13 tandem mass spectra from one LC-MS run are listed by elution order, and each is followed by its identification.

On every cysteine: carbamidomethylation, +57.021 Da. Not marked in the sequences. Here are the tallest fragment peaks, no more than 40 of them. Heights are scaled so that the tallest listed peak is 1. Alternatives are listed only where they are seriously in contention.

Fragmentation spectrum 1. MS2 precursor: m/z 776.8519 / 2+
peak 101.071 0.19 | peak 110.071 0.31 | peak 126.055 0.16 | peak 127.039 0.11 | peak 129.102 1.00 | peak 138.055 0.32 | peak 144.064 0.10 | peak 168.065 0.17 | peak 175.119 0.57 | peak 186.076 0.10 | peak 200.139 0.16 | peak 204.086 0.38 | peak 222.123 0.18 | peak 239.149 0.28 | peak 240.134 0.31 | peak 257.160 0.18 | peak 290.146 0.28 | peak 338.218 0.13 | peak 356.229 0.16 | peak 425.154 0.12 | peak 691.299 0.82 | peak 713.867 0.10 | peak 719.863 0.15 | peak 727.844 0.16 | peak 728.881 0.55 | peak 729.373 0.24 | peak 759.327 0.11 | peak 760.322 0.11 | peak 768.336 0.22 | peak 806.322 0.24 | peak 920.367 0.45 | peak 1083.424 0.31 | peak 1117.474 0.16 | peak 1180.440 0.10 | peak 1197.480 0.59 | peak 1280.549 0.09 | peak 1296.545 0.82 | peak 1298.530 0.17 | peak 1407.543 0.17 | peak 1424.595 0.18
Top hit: KQVNYNDGSQEDR
Conf.: high
Ions assigned: 101.071 -> imm Q | 175.119 -> y1 | 239.149 -> b2-H2O | 240.134 -> b2-NH3 | 257.160 -> b2 | 290.146 -> y2 | 338.218 -> b3-H2O | 356.229 -> b3 | 691.299 -> y6 | 729.373 -> b6-H2O | 768.336 -> precursor-NH3 2+ | 806.322 -> y7 | 920.367 -> y8 | 1083.424 -> y9 | 1117.474 -> b10-NH3 | 1180.440 -> y10-NH3 | 1197.480 -> y10 | 1296.545 -> y11 | 1424.595 -> y12

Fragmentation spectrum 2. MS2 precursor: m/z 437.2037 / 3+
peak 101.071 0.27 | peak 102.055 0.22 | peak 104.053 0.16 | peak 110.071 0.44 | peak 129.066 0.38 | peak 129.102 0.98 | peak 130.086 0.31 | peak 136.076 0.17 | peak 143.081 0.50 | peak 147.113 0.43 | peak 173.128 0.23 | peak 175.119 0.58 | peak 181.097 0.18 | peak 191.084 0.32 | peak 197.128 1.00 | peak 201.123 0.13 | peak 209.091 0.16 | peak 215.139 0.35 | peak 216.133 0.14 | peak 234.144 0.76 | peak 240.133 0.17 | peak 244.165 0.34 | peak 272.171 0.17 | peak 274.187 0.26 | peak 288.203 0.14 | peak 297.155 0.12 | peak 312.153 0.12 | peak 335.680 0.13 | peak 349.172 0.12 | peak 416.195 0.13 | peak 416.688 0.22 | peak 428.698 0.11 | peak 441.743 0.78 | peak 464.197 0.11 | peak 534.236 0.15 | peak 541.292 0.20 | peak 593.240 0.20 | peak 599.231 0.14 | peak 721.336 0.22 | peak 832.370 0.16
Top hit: EISMQKEDDSK
Conf.: high
Ions assigned: 101.071 -> imm Q | 102.055 -> a1 | 104.053 -> imm M | 129.102 -> y1-H2O | 130.086 -> y1-NH3 | 147.113 -> y1 | 215.139 -> a2 | 216.133 -> y2-H2O | 234.144 -> y2 | 312.153 -> b3-H2O | 349.172 -> y3 | 416.195 -> y7-H2O 2+ | 416.688 -> y7-NH3 2+ | 464.197 -> y4 | 534.236 -> y9 2+ | 593.240 -> y5 | 721.336 -> y6 | 832.370 -> y7-NH3

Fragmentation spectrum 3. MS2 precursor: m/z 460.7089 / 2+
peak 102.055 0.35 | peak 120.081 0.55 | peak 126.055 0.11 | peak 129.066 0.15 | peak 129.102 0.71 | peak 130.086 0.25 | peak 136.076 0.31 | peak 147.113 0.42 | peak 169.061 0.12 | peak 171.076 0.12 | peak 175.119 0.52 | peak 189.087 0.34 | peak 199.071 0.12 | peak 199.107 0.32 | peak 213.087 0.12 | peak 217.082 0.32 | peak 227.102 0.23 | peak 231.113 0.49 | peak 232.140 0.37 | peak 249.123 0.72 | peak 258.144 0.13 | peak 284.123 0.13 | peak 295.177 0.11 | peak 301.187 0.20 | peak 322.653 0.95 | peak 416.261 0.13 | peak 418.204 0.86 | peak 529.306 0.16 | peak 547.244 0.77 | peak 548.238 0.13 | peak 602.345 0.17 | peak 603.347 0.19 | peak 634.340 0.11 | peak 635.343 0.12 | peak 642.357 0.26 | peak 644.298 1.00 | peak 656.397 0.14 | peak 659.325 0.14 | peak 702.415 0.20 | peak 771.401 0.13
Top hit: EFPEGEGR
Conf.: high
Ions assigned: 102.055 -> a1 | 120.081 -> imm F | 175.119 -> y1 | 199.107 -> int(PE-CO) | 227.102 -> int(PE) | 232.140 -> y2 | 249.123 -> a2 | 284.123 -> int(PEG) | 322.653 -> y6 2+ | 418.204 -> y4 | 547.244 -> y5 | 644.298 -> y6

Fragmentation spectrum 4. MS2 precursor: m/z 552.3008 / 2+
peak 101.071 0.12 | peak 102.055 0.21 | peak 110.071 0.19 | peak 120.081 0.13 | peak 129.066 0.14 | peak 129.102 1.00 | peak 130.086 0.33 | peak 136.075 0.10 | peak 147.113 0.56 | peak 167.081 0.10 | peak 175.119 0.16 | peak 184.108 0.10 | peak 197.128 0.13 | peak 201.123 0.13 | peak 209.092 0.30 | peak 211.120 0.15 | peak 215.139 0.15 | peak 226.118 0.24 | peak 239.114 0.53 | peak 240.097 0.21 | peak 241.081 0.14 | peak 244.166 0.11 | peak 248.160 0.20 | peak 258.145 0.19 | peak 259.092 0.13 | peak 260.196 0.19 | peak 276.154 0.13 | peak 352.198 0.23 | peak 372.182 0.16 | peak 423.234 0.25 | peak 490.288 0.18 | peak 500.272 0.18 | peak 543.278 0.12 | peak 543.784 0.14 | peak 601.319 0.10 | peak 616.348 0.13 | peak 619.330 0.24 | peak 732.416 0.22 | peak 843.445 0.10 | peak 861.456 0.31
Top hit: NKEIEELTK
Conf.: high
Ions assigned: 102.055 -> imm E | 129.102 -> y1-H2O | 130.086 -> y1-NH3 | 147.113 -> y1 | 226.118 -> b2-NH3 | 248.160 -> y2 | 490.288 -> y4 | 500.272 -> int(KEIE) | 543.784 -> precursor-NH3 2+ | 601.319 -> y5-H2O | 619.330 -> y5 | 732.416 -> y6 | 843.445 -> y7-H2O | 861.456 -> y7

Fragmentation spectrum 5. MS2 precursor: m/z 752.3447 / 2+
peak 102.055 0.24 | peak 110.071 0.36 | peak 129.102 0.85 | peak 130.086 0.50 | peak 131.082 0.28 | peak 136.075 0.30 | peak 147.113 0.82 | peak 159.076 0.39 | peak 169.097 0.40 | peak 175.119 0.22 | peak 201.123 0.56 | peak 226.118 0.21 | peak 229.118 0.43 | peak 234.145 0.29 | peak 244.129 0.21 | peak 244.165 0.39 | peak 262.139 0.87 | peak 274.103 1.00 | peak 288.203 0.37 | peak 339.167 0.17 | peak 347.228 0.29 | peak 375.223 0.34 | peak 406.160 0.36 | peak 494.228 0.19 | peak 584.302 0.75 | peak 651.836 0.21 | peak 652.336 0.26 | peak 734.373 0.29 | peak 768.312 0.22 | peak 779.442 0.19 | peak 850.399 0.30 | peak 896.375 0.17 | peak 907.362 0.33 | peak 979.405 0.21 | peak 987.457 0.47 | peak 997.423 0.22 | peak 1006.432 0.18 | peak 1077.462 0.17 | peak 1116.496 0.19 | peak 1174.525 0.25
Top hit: DLTPAVTDNDEADK
Conf.: high
Ions assigned: 102.055 -> imm E | 129.102 -> y1-H2O | 130.086 -> y1-NH3 | 147.113 -> y1 | 201.123 -> a2 | 229.118 -> b2 | 244.129 -> y2-H2O | 262.139 -> y2 | 907.362 -> y8 | 1006.432 -> y9 | 1077.462 -> y10 | 1174.525 -> y11
Probable co-eluting peptide: SADLEHDQTMLDK [z=2] - 159.076 -> b2 | 274.103 -> b3 | 375.223 -> y3 | 768.312 -> b7 | 850.399 -> y7 | 896.375 -> b8 | 987.457 -> y8 | 997.423 -> b9 | 1116.496 -> y9

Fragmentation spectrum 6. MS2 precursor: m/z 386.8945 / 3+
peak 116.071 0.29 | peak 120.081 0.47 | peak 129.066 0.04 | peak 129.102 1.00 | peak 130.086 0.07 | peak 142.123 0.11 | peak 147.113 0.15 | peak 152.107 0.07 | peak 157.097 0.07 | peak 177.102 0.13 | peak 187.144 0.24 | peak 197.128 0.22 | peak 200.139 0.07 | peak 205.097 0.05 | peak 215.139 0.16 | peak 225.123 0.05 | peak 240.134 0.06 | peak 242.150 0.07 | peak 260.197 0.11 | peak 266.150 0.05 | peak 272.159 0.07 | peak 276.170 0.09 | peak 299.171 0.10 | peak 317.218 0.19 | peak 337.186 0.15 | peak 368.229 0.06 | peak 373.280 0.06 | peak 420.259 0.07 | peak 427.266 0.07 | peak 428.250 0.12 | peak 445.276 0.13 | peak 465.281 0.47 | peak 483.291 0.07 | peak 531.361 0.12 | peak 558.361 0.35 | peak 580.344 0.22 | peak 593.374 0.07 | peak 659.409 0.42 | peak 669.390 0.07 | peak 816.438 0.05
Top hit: VGFFKPPAAKP
Conf.: high
Ions assigned: 116.071 -> y1 | 120.081 -> imm F | 129.102 -> a2 | 157.097 -> b2 | 240.134 -> int(PAA) | 242.150 -> y5 2+ | 266.150 -> int(PPA) | 276.170 -> a3 | 337.186 -> int(PPAA) | 368.229 -> y4-H2O | 465.281 -> int(PPAAK) | 483.291 -> y5 | 580.344 -> y6

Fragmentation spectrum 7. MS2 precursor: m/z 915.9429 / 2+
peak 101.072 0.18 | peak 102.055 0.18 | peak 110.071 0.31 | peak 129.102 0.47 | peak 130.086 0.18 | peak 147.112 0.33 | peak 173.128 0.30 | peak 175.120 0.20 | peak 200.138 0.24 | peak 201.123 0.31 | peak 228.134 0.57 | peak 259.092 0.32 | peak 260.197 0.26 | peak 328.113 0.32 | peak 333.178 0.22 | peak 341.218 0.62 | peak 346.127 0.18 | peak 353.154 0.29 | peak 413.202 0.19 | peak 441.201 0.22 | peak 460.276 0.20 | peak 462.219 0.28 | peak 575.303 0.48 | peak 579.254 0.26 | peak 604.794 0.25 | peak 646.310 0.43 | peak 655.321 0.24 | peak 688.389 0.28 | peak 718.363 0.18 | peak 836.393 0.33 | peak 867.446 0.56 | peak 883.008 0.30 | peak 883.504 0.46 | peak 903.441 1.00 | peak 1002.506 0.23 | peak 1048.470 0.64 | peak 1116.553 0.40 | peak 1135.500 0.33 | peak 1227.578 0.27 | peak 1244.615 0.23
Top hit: EESLQQNVGQEEAEIK
Conf.: high
Ions assigned: 101.072 -> imm Q | 102.055 -> a1 | 129.102 -> y1-H2O | 130.086 -> y1-NH3 | 147.112 -> y1 | 259.092 -> b2 | 260.197 -> y2 | 328.113 -> b3-H2O | 346.127 -> b3 | 441.201 -> b4-H2O | 460.276 -> y4 | 718.363 -> y6 | 903.441 -> y8 | 1002.506 -> y9 | 1116.553 -> y10 | 1227.578 -> y11-NH3 | 1244.615 -> y11

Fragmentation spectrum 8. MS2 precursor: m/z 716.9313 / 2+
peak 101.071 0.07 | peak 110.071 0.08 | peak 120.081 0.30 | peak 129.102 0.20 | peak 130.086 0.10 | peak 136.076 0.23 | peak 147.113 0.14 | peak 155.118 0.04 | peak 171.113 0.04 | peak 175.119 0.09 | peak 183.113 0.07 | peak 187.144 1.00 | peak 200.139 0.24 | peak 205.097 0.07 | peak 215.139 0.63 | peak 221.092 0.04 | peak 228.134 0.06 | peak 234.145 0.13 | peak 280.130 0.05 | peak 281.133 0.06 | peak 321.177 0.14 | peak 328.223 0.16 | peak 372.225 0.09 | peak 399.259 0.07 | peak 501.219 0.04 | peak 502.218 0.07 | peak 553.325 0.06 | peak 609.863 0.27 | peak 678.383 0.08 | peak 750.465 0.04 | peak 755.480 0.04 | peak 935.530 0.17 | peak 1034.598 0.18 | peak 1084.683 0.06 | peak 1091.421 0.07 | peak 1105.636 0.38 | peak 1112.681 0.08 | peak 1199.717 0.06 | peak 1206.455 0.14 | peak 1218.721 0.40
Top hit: TILAVTRPFISSK
Conf.: fairly high
Other candidates: TLLAVTRPFISSK, very low
The I/L forms fit the peaks equally well.
Ions assigned for the first candidate: 120.081 -> imm F | 129.102 -> y1-H2O | 130.086 -> y1-NH3 | 147.113 -> y1 | 171.113 -> int(AV) | 187.144 -> a2 | 215.139 -> b2 | 234.145 -> y2 | 321.177 -> y3 | 328.223 -> b3 | 399.259 -> b4 | 553.325 -> y10 2+ | 609.863 -> y11 2+ | 678.383 -> y6 | 755.480 -> b7 | 935.530 -> y8 | 1034.598 -> y9 | 1084.683 -> a10 | 1105.636 -> y10 | 1112.681 -> b10 | 1199.717 -> b11 | 1218.721 -> y11

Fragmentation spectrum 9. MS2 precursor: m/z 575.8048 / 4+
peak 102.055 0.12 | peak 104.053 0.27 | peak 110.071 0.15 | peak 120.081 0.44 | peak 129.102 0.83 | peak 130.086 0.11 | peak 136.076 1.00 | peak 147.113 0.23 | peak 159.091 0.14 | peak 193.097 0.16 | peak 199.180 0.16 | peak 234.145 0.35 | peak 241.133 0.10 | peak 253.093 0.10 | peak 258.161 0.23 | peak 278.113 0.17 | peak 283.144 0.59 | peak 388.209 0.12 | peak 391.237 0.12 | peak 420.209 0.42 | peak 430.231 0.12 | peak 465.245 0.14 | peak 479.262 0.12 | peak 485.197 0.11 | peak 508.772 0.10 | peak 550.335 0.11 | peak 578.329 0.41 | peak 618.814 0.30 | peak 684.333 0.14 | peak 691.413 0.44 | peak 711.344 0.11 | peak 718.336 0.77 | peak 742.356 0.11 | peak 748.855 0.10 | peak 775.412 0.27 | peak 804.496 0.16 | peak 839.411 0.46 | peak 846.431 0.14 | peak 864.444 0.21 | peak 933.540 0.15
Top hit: LLDHVLIEMGYGLKPSGQDSK
Conf.: high
Ions assigned: 102.055 -> imm E | 104.053 -> imm M | 110.071 -> imm H | 129.102 -> y1-H2O | 130.086 -> y1-NH3 | 136.076 -> imm Y | 147.113 -> y1 | 199.180 -> a2 | 234.145 -> y2 | 253.093 -> int(DH) | 278.113 -> int(GYG) | 465.245 -> int(LDHV) | 479.262 -> b4 | 485.197 -> int(PSGQD) | 508.772 -> y10 2+ | 550.335 -> a5 | 578.329 -> b5 | 618.814 -> y12 2+ | 684.333 -> y13 2+ | 691.413 -> b6 | 718.336 -> y7 | 748.855 -> y14 2+ | 804.496 -> b7 | 846.431 -> y8 | 933.540 -> b8

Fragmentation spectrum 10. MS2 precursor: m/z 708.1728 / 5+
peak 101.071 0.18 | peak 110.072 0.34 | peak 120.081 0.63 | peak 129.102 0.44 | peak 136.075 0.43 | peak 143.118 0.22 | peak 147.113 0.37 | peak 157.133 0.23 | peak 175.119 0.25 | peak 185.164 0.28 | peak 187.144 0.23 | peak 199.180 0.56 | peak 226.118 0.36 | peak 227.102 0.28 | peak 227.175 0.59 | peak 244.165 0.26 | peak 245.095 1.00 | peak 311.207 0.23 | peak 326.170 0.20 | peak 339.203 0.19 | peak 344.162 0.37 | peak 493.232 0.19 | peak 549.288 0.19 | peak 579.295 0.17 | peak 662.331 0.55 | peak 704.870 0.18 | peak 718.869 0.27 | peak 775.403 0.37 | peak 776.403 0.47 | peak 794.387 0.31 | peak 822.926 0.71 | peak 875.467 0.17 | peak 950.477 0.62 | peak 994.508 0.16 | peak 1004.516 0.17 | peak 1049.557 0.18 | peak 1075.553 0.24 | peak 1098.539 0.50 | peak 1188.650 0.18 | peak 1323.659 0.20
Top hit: MPYLSHQQLPAGILPM[+15.9949]VPEVAQAVGVSQGHHTK
Conf.: fairly high
Ions assigned: 101.071 -> imm Q | 110.072 -> imm H | 129.102 -> y1-H2O | 136.075 -> imm Y | 147.113 -> y1 | 226.118 -> int(PAG) | 326.170 -> int(VPE) | 339.203 -> int(QLP) | 344.162 -> int(PM[+15.9949]V) | 493.232 -> b8 2+ | 579.295 -> y5 | 662.331 -> b12 2+ | 718.869 -> b13 2+ | 775.403 -> b14 2+ | 794.387 -> y7 | 822.926 -> y16 2+ | 950.477 -> y9 | 994.508 -> y19 2+ | 1049.557 -> y10 | 1098.539 -> b9 | 1323.659 -> b12

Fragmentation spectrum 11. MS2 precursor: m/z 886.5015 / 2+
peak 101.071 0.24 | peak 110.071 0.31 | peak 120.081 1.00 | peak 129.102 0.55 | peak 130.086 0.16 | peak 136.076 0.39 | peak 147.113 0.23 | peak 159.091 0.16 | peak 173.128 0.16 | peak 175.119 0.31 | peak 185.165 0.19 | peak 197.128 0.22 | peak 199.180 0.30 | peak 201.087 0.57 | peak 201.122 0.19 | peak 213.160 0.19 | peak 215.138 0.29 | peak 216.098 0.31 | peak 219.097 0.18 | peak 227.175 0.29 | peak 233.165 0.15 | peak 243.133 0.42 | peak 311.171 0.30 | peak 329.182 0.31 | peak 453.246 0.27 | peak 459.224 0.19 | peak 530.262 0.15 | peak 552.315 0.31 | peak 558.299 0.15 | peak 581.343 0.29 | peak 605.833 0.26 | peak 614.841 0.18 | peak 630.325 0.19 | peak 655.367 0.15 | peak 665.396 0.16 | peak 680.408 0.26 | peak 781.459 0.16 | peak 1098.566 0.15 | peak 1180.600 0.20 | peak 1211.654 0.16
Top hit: QSLFATKPGGGALVLLEA
Conf.: fairly high
Ions assigned: 101.071 -> a1 | 120.081 -> imm F | 173.128 -> int(SL-CO) | 185.165 -> int(LV-CO) | 199.180 -> int(LL-CO) | 201.087 -> y2-H2O | 201.122 -> int(SL) | 213.160 -> int(LV) | 215.138 -> int(LE-CO) | 216.098 -> b2 | 219.097 -> y2 | 227.175 -> int(LL) | 243.133 -> int(LE) | 311.171 -> b3-H2O | 329.182 -> b3 | 453.246 -> int(PGGGAL) | 459.224 -> b4-NH3 | 530.262 -> b5-NH3 | 558.299 -> b12 2+ | 605.833 -> b13-H2O 2+ | 614.841 -> b13 2+ | 630.325 -> b6-H2O | 655.367 -> b14-H2O 2+ | 1098.566 -> b12-NH3 | 1211.654 -> b13-NH3

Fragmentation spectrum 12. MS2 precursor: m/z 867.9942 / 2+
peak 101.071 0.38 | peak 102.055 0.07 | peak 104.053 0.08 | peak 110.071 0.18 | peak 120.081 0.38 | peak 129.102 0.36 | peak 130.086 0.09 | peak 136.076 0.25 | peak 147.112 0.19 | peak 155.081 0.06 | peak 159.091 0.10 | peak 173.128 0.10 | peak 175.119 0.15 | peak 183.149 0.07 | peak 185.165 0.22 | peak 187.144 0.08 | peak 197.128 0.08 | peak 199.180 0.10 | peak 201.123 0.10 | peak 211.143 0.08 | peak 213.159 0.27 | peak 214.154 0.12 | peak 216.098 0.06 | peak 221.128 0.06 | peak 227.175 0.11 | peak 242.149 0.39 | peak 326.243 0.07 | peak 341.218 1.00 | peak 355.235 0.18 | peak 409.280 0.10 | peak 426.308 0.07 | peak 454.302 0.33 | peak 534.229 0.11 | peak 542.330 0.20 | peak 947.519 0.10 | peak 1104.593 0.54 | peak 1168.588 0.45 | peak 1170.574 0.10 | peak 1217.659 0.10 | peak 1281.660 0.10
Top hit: VLQIIPESM[+15.9949]FTSLLK
Conf.: fairly high
Ions assigned: 101.071 -> imm Q | 102.055 -> imm E | 104.053 -> imm M | 120.081 -> imm F | 129.102 -> y1-H2O | 130.086 -> y1-NH3 | 147.112 -> y1 | 173.128 -> int(SL-CO) | 183.149 -> int(IP-CO) | 185.165 -> a2 | 199.180 -> int(II-CO) | 201.123 -> int(SL) | 211.143 -> int(IP) | 213.159 -> b2 | 214.154 -> int(LQ-CO) | 227.175 -> int(II) | 242.149 -> int(LQ) | 341.218 -> b3 | 355.235 -> int(LQI) | 426.308 -> a4 | 454.302 -> b4 | 1104.593 -> y10-CH4SO | 1168.588 -> y10

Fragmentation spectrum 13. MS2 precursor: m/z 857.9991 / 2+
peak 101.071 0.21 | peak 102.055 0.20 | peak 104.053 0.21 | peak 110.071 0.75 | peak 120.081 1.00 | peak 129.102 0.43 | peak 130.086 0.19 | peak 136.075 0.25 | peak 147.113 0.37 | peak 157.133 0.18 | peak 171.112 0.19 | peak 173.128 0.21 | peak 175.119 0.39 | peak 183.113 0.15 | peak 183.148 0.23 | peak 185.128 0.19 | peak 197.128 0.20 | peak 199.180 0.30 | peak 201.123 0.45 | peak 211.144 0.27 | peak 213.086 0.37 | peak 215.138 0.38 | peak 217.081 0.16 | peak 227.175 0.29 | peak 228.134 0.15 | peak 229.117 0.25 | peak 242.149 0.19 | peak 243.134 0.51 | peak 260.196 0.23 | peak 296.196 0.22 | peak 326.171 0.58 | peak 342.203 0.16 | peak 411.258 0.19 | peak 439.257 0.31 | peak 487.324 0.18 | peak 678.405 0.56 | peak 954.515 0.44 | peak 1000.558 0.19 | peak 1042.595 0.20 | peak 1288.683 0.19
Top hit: ELVFALWQQLGAVLK
Conf.: fairly high
Ions assigned: 101.071 -> imm Q | 102.055 -> a1 | 120.081 -> imm F | 129.102 -> y1-H2O | 130.086 -> y1-NH3 | 147.113 -> y1 | 215.138 -> a2 | 228.134 -> int(GAV) | 242.149 -> int(LGA) | 243.134 -> b2 | 260.196 -> y2 | 342.203 -> b3 | 487.324 -> y5 | 1042.595 -> y9

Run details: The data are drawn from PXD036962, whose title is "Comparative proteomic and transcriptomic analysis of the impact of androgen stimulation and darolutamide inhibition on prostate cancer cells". Species sampled: Homo sapiens. Androgen-sensitive VCaP prostate cancer cells were stimulated with the synthetic androgen R1881 and treated with the AR antagonist darolutamide, and profiled by label-free proteomics at two time points. The study compares protein responses with transcript responses to androgen stimulation and AR inhibition. The sample: strain: VCaP; material: prostate cancer cell line. The protease here was trypsin. The peptide ions were fragmented by HCD; the mass spectrometer was Q Exactive Plus.